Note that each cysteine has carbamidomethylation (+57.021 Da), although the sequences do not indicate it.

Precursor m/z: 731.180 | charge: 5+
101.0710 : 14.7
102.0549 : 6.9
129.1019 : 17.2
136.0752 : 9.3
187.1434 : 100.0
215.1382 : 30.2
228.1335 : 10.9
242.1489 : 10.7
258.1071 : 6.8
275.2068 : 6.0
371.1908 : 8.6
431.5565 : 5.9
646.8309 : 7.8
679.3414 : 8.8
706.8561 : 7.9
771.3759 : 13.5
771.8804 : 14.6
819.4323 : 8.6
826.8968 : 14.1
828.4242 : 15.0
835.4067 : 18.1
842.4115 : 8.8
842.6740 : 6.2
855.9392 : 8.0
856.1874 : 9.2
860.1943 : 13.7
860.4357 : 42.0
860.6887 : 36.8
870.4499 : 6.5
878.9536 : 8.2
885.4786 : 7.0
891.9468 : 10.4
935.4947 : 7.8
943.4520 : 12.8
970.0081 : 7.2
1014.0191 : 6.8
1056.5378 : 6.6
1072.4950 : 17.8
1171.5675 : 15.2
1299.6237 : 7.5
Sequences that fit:
#1 TLATIKEQNGDVKEAASILQELQVETYGSMEKK, 0.90
Chemical formula: C157H263N41O56S | Calculated monoisotopic mass: 3650.8713 Da | Explained intensity: 67% | From protein: 26S proteasome non-ATPase regulatory subunit 12 (PSMD12, O00232) | Taxon: Homo sapiens | Order not shown by the fragments: T1-L2, A3-S17, G28-E31
Marked peaks:
ion	m/z
Q immonium	101.0710
E immonium	102.0549
y1-H2O	129.1019
Y immonium	136.0752
a2	187.1434
b2	215.1382
internal-QV	228.1335
internal-LQ	242.1489
internal-EQ	258.1071
y2	275.2068
internal-LQE	371.1908
y6	679.3414
y12(2+)	706.8561
y13(2+)	771.3759
y13(2+) M+1	771.8804
y14-NH3(2+)	826.8968
y14(2+)	835.4067
y7	842.4115
b17(2+)	878.9536
y15(2+)	891.9468
b18(2+)	935.4947
y8	943.4520
y9	1072.4950
y10	1171.5675
y11	1299.6237

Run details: The sample was sourced from Homo sapiens. Recorded for this sample: extract: whole proteome; method: triplex SILAC (light/medium/heavy), basic reversed-phase fractionation, Q Exactive; silac mix: light lenalidomide 1 uM, medium lenalidomide 10 uM, heavy DMSO; fraction: 12. Digestion of the proteins employed trypsin. Fragmentation | HCD.